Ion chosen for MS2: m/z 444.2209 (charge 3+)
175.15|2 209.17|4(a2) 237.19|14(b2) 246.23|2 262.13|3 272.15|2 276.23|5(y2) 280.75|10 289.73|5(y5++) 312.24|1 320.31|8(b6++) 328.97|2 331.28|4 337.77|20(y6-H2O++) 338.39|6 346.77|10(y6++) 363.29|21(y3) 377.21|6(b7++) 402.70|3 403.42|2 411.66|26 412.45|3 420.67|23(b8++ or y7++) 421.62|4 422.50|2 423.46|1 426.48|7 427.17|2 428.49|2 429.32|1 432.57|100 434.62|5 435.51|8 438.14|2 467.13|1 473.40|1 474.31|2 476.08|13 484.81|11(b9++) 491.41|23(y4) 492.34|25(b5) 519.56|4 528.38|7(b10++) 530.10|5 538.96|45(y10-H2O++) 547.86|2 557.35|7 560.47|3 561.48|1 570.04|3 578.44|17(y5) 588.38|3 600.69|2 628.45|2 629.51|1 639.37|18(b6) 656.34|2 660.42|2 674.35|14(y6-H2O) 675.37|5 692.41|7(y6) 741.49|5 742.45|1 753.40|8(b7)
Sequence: HVPSAFNSQSTR
Match confidence: confident
Monoisotopic mass: 1329.6426 Da
Error: -1.3 ppm
Share of listed intensity explained: 52%
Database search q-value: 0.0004
Precursor neutral mass: 1329.641 Da

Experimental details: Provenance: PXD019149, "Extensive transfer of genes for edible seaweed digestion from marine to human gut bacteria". Species of origin: Bacteroides thetaiotaomicron. Conditions of this sample: strain: 3731. Protease for the digest: trypsin. Mass spectrometer LTQ Orbitrap Classic, fragmentation CID. Low-resolution MS/MS; allow 0.5 m/z on fragment masses.